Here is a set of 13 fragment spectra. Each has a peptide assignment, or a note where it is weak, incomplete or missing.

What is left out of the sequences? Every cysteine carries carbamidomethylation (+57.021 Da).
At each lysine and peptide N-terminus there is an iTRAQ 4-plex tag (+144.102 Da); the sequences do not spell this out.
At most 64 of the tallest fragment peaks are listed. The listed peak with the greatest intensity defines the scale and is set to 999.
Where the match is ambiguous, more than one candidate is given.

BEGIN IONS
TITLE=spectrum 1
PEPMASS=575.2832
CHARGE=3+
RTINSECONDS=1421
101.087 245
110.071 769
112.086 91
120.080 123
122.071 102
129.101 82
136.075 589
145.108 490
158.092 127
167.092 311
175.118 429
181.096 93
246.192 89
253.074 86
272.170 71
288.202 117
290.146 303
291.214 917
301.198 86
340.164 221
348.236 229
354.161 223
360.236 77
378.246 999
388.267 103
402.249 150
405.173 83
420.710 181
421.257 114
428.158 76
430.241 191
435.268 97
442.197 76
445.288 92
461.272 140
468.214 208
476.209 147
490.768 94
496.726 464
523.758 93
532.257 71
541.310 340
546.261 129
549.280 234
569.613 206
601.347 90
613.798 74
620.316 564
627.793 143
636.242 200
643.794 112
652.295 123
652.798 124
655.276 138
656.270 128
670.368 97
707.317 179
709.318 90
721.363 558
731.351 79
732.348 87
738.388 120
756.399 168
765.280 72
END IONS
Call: LYPTSCHTACTLR
Assignment confidence: 0.99
Other contenders: none found
Modified residues: only the fixed ones
Cleavages seen: 6 of 12
Neutral mass: 1722.828 Da
Ions assigned: {"y(1) +R": 175.118, "y(2) +L": 288.202, "y(4) +CT": 549.280, "y(5) +A": 620.316, "y(6) +T": 721.363, "y(11)^2+": 652.295, "b(2) +LY": 421.257, "y(1)-NH3": 158.092, "y(4)-NH3": 532.257, "y(7)-H2O^2+": 420.710, "b(4)-H2O": 601.347, "imm(H)": 110.071, "imm(R-NH3)": 112.086, "imm(Y)": 136.075, "cleaved tag": 145.108, "y(11)^2+ iso1": 652.798}

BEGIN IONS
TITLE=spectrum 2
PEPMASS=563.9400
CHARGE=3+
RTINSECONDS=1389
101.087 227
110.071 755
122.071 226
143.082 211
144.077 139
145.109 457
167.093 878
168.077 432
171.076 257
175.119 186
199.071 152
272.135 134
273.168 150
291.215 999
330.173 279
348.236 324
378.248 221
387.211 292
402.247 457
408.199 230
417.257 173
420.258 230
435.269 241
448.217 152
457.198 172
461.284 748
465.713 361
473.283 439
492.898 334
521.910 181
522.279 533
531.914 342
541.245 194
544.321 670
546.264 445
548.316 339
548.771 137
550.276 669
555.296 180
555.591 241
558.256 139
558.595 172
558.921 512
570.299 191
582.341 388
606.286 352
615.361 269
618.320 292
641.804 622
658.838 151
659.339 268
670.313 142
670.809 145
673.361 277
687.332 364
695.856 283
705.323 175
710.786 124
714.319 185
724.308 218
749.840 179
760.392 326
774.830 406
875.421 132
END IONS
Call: QNYHQDSEAAINR
Assignment confidence: 0.99
Other contenders: none found
Modified residues: only the fixed ones
Cleavages seen: 11 of 12
Neutral mass: 1688.798 Da
Ions assigned: {"y(1) +R": 175.119, "y(3) +IN": 402.247, "y(4) +A": 473.283, "y(5) +A": 544.321, "y(6) +E": 673.361, "y(7) +S": 760.392, "y(8) +D": 875.421, "b(1) +Q": 273.168, "b(2) +N": 387.211, "b(3) +Y": 550.276, "b(4) +H": 687.332, "b(5)^2+ +Q": 408.199, "b(6)^2+ +D": 465.713, "y(2)-NH3": 272.135, "b(4)-NH3": 670.313, "b(6)-NH3^2+": 457.198, "b(12)-NH3^2+": 749.840, "a(3)": 522.279, "a(4)": 659.339, "imm(H)": 110.071, "cleaved tag": 145.109}

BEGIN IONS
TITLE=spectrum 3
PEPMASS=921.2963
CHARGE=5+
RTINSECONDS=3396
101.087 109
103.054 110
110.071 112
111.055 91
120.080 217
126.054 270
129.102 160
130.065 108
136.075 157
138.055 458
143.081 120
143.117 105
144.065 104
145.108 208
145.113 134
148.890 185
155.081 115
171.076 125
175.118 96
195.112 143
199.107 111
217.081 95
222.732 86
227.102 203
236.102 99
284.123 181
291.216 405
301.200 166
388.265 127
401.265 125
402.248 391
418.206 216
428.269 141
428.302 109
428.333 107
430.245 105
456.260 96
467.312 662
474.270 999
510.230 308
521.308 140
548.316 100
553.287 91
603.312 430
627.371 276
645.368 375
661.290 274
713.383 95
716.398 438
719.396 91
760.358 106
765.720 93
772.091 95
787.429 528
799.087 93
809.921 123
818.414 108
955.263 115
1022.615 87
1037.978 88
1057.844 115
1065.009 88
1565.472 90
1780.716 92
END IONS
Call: LTDELAPPKPPLPEGEVPPPRPPPPEEKDEEFPEQK
Assignment confidence: 0.60
Other contenders: none found
Neutral mass: 4601.445 Da
Ions assigned: {"y(1) +K": 291.216, "y(3) +EQ": 548.316, "y(4) +P": 645.368, "b(3) +LTD": 474.270, "b(4) +E": 603.312, "b(5) +L": 716.398, "b(6) +A": 787.429, "b(9)^2+ +PPK": 627.371, "y(2)-H2O": 401.265, "y(2)-NH3": 402.248, "b(3)-H2O": 456.260, "int. PEG": 284.123, "int. PPK": 467.312, "imm(F)": 120.080, "cleaved tag": 145.108}

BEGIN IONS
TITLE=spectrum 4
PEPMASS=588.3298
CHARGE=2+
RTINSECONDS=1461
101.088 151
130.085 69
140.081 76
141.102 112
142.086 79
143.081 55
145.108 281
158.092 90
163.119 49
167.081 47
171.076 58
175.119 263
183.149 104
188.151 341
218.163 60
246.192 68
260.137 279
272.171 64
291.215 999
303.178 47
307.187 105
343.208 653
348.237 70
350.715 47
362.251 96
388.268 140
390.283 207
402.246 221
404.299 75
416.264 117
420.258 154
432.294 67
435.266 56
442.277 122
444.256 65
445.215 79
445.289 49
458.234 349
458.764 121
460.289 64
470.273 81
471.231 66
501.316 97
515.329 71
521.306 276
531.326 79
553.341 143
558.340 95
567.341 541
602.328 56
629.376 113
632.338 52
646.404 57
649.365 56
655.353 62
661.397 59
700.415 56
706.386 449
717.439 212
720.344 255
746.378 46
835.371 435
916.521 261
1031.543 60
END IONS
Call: DPLGQTEK
Assignment confidence: 0.99
Other contenders: none found
Modified residues: only the fixed ones
Cleavages seen: 6 of 7
Neutral mass: 1174.645 Da
Ions assigned: {"y(1) +K": 291.215, "y(2) +E": 420.258, "y(3) +T": 521.306, "y(4) +Q": 649.365, "y(5) +G": 706.386, "y(7) +PL": 916.521, "y(7)^2+": 458.764, "b(1) +D": 260.137, "b(3) +PL": 470.273, "b(5) +GQ": 655.353, "y(2)-H2O": 402.246, "y(4)-NH3": 632.338, "a(3)": 442.277, "cleaved tag": 145.108}

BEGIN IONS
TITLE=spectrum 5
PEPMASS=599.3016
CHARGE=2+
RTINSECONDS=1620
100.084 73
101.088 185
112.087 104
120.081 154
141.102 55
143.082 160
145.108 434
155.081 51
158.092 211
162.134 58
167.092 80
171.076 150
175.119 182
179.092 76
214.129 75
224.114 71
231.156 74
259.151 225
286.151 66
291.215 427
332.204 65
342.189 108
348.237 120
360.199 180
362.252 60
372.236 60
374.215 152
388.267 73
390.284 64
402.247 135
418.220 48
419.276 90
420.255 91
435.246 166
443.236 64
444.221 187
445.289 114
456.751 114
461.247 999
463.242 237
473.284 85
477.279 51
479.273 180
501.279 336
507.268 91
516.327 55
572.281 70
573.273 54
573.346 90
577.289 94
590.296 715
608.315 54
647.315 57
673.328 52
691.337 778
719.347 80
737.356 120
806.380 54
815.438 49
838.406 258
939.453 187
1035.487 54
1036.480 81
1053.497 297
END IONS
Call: NTFTESAGAR
Assignment confidence: 0.99
Other contenders: none found
Modified residues: only the fixed ones
Cleavages seen: 7 of 9
Neutral mass: 1196.589 Da
Ions assigned: {"y(1) +R": 175.119, "y(4) +AGA": 374.215, "y(5) +S": 461.247, "y(7) +TE": 691.337, "y(8) +F": 838.406, "y(9) +T": 939.453, "b(1) +N": 259.151, "b(2) +T": 360.199, "b(3) +F": 507.268, "b(4) +T": 608.315, "b(5) +E": 737.356, "y(1)-NH3": 158.092, "y(3)-NH3": 286.151, "y(5)-H2O": 443.236, "y(5)-NH3": 444.221, "y(6)-H2O": 572.281, "y(7)-H2O": 673.328, "b(2)-H2O": 342.189, "b(5)-H2O": 719.347, "b(6)-H2O": 806.380, "a(1)": 231.156, "a(2)": 332.204, "a(3)": 479.273, "imm(R-NH3)": 112.087, "imm(F)": 120.081, "cleaved tag": 145.108}

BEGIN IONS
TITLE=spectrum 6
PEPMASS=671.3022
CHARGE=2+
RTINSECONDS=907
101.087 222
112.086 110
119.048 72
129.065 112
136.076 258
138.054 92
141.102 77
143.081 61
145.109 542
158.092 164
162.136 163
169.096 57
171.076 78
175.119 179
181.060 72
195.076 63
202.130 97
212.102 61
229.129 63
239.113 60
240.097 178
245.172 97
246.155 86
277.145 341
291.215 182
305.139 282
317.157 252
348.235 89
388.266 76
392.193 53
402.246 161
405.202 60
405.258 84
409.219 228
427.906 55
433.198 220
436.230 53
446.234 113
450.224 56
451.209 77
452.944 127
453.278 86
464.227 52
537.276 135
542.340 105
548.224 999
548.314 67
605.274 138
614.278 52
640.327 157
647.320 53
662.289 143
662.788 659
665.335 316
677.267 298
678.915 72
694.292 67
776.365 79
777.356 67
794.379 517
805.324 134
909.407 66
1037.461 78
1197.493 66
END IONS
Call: CQDEQQYAR
Assignment confidence: 0.99
Other contenders: none found
Modified residues: only the fixed ones
Cleavages seen: 8 of 8
Neutral mass: 1340.590 Da
Ions assigned: {"y(1) +R": 175.119, "y(2) +A": 246.155, "y(3) +Y": 409.219, "y(4) +Q": 537.276, "y(5) +Q": 665.335, "y(6) +E": 794.379, "y(7) +D": 909.407, "y(8) +Q": 1037.461, "b(1) +C": 305.139, "b(2) +Q": 433.198, "b(3) +D": 548.224, "b(4) +E": 677.267, "b(5) +Q": 805.324, "y(1)-NH3": 158.092, "y(2)-NH3": 229.129, "y(3)-NH3": 392.193, "y(6)-H2O": 776.365, "y(6)-NH3": 777.356, "a(1)": 277.145, "a(2)": 405.202, "precursor-H2O^2+": 662.289, "precursor-NH3^2+": 662.788, "imm(R-NH3)": 112.086, "imm(Y)": 136.076, "cleaved tag": 145.109}

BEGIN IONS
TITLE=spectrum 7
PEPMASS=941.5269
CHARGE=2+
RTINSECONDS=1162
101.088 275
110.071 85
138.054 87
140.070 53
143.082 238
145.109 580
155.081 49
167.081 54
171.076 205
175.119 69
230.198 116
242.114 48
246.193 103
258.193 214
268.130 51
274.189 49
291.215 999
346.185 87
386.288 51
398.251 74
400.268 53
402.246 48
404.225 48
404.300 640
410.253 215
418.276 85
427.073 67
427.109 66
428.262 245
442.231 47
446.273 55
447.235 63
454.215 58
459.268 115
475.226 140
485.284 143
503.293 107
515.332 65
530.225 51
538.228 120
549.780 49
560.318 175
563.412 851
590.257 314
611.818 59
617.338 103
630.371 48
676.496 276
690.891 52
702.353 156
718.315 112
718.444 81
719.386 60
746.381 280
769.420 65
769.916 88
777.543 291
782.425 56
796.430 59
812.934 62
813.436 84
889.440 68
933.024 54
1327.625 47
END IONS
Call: ISTGGGETEETLKK
Assignment confidence: 0.99
Other contenders: none found
Modified residues: only the fixed ones
Cleavages seen: 11 of 13
Neutral mass: 1881.039 Da
Ions assigned: {"y(1) +K": 291.215, "y(2) +K": 563.412, "y(3) +L": 676.496, "y(4) +T": 777.543, "y(12)^2+": 769.420, "y(13)^2+ +S": 812.934, "b(1) +I": 258.193, "b(3) +ST": 446.273, "b(4) +G": 503.293, "b(5) +G": 560.318, "b(6) +G": 617.338, "b(7) +E": 746.381, "b(13)^2+": 796.430, "y(1)-NH3": 274.189, "b(3)-H2O": 428.262, "b(4)-H2O": 485.284, "a(1)": 230.198, "a(3)": 418.276, "int. LK": 386.288, "cleaved tag": 145.109, "y(12)^2+ iso1": 769.916, "y(13)^2+ iso1": 813.436}

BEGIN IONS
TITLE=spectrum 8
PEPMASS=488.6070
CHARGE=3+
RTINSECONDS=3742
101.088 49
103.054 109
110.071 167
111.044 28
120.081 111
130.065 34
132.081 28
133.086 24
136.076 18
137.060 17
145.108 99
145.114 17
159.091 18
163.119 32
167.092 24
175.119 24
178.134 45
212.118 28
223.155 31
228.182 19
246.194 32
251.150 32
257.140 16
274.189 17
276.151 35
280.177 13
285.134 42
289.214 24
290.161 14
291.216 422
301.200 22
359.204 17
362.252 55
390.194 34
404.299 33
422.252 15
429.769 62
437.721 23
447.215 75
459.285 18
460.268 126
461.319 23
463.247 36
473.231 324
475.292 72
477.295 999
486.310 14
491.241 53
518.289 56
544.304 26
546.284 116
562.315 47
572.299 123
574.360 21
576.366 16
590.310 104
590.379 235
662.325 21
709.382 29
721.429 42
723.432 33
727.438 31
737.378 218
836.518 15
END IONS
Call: MNTVFHIWK
Assignment confidence: 0.99
Other contenders: none found
Modified residues: only the fixed ones
Cleavages seen: 8 of 8
Neutral mass: 1462.799 Da
Ions assigned: {"y(1) +K": 291.216, "y(2) +W": 477.295, "y(3) +I": 590.379, "y(4) +H": 727.438, "b(1) +M": 276.151, "b(2) +N": 390.194, "b(3) +T": 491.241, "b(4) +V": 590.310, "b(5) +F": 737.378, "b(6)^2+ +H": 437.721, "y(1)-NH3": 274.189, "y(2)-H2O": 459.285, "y(2)-NH3": 460.268, "b(3)-H2O": 473.231, "b(4)-H2O": 572.299, "a(3)": 463.247, "a(4)": 562.315, "a(5)": 709.382, "int. HI-CO": 223.155, "int. HI": 251.150, "int. FH-CO": 257.140, "int. FH": 285.134, "imm(H)": 110.071, "imm(F)": 120.081, "imm(W)": 159.091, "cleaved tag": 145.108}

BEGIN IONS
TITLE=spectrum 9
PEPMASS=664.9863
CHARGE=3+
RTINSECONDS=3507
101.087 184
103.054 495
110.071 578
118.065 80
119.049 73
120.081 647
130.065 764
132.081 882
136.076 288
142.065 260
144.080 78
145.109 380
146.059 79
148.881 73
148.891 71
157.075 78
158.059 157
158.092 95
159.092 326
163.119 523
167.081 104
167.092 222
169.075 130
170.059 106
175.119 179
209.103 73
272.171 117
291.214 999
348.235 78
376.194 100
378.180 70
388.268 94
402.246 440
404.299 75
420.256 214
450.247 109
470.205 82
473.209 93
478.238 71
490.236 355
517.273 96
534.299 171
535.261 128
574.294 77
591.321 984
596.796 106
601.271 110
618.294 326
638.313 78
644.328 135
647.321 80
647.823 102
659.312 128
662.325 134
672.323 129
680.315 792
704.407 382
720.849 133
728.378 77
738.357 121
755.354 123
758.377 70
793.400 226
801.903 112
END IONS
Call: AYWDIMISNHQNSNR
Assignment confidence: 0.99
Other contenders: none found
Modified residues: only the fixed ones
Cleavages seen: 8 of 14
Neutral mass: 1991.937 Da
Ions assigned: {"y(1) +R": 175.119, "y(3) +SN": 376.194, "y(4) +N": 490.236, "y(5) +Q": 618.294, "y(6) +H": 755.354, "y(6)^2+": 378.180, "y(9)^2+ +ISN": 535.261, "b(4)": 680.315, "b(5) +I": 793.400, "y(1)-NH3": 158.092, "y(4)-NH3": 473.209, "y(5)-NH3": 601.271, "y(8)-NH3^2+": 470.205, "precursor-NH3^3+": 659.312, "imm(H)": 110.071, "imm(Y)": 136.076, "imm(W)": 159.092, "cleaved tag": 145.109}

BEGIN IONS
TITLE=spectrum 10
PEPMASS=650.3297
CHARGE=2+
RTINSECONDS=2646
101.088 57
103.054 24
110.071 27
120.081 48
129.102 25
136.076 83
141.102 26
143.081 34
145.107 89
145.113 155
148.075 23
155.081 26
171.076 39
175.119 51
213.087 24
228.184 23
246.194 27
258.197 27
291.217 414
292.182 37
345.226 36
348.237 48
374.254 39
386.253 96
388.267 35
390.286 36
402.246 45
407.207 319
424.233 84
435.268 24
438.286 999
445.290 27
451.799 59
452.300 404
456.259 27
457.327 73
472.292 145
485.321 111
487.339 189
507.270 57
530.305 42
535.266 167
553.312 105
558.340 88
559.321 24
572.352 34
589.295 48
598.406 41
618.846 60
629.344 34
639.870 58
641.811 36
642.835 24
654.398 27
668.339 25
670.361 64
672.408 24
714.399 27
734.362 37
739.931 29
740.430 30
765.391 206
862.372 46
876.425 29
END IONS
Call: FDQPDDFK
Assignment confidence: 0.99
Other contenders: none found
Modified residues: only the fixed ones
Cleavages seen: 7 of 7
Neutral mass: 1298.645 Da
Ions assigned: {"y(1) +K": 291.217, "y(2) +F": 438.286, "y(3) +D": 553.312, "y(4) +D": 668.339, "y(5) +P": 765.391, "b(1) +F": 292.182, "b(2) +D": 407.207, "b(3) +Q": 535.266, "b(6) +PDD": 862.372, "y(6)-NH3": 876.425, "a(3)": 507.270, "precursor-NH3^2+": 641.811, "int. PD": 213.087, "imm(F)": 120.081}

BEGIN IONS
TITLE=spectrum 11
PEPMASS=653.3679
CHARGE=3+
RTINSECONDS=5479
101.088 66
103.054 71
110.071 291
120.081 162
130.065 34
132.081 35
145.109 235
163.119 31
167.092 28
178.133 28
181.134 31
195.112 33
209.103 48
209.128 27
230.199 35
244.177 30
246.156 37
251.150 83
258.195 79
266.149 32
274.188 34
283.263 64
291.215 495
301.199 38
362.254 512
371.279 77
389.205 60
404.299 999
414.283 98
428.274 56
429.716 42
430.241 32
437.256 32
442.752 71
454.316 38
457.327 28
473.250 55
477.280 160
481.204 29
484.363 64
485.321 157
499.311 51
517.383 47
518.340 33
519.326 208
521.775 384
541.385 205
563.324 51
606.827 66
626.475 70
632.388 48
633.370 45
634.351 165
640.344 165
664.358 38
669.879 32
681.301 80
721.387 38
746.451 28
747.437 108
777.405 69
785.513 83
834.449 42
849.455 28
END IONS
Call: LILGLMMPPAHYDAK
Assignment confidence: 0.99
Other contenders: none found
Modified residues: only the fixed ones
Cleavages seen: 12 of 14
Neutral mass: 1957.082 Da
Ions assigned: {"y(1) +K": 291.215, "y(2) +A": 362.254, "y(3) +D": 477.280, "y(4) +Y": 640.344, "y(5) +H": 777.405, "y(5)^2+": 389.205, "y(7)^2+ +PA": 473.250, "y(8)^2+ +P": 521.775, "b(1) +L": 258.195, "b(2) +I": 371.279, "b(3) +L": 484.363, "b(4) +G": 541.385, "b(6) +LM": 785.513, "b(14)^2+": 834.449, "y(1)-NH3": 274.188, "a(1)": 230.199, "int. PP": 195.112, "int. AH": 209.103, "int. PPA": 266.149, "int. PPAHYD": 681.301, "imm(H)": 110.071, "cleaved tag": 145.109}

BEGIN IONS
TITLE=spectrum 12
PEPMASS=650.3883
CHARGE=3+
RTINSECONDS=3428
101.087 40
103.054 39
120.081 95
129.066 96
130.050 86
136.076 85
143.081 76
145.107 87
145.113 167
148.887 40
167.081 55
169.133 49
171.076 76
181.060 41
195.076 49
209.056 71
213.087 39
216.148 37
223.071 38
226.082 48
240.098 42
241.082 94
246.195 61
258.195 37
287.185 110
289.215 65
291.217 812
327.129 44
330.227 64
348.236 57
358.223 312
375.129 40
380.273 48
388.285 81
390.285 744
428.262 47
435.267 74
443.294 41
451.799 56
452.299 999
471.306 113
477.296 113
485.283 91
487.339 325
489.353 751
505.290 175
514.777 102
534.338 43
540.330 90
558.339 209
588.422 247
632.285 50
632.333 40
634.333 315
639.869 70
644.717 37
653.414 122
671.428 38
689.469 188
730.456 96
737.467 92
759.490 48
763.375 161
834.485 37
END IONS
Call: LVNSLYPDGSKPVK
Assignment confidence: 0.99
Other contenders: none found
Modified residues: only the fixed ones
Cleavages seen: 10 of 13
Neutral mass: 1948.143 Da
Ions assigned: {"y(1) +K": 291.217, "y(2) +V": 390.285, "y(3) +P": 487.339, "y(4)^2+ +K": 380.273, "y(6)^2+ +GS": 452.299, "y(9)^2+ +YPD": 639.869, "b(1) +L": 258.195, "b(3) +VN": 471.306, "b(4) +S": 558.339, "b(5) +L": 671.428, "b(6) +Y": 834.485, "y(6)-H2O^2+": 443.294, "b(4)-H2O": 540.330, "b(5)-H2O": 653.414, "precursor-NH3^3+": 644.717, "int. PD": 213.087, "imm(Y)": 136.076}

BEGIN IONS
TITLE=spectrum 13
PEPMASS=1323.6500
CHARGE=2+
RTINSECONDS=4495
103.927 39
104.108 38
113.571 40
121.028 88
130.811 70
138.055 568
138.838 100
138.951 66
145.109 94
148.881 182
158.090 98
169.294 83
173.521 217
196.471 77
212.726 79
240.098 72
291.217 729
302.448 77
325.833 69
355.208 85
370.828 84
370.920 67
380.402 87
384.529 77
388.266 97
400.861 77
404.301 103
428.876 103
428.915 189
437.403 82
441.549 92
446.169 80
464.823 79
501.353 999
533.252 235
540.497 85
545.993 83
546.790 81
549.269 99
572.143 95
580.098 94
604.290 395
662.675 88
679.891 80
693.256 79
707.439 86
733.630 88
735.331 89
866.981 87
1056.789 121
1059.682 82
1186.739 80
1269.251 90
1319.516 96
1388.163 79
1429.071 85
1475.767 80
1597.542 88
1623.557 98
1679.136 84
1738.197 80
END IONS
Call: MQEAMTQEVSDVFSDTTTPIK
Assignment confidence: 0.90
Other contenders: none found
Modified residues: only the fixed ones
Cleavages seen: 6 of 20
Neutral mass: 2645.285 Da
Ions assigned: {"y(1) +K": 291.217, "y(2) +I": 404.301, "y(3) +P": 501.353, "b(3) +MQE": 533.252, "b(4) +A": 604.290, "b(5) +M": 735.331, "cleaved tag": 145.109}

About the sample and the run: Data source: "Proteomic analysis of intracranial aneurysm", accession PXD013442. Sample species: Homo sapiens. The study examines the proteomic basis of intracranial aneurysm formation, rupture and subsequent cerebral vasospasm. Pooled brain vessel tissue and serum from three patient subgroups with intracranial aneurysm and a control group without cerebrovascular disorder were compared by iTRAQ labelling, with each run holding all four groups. Sample details: material: brain vessel tissue; groups in itraq mix: control and three intracranial aneurysm subgroups (pooled). Enzyme used for proteolysis: trypsin. Measured on LTQ Orbitrap (HCD).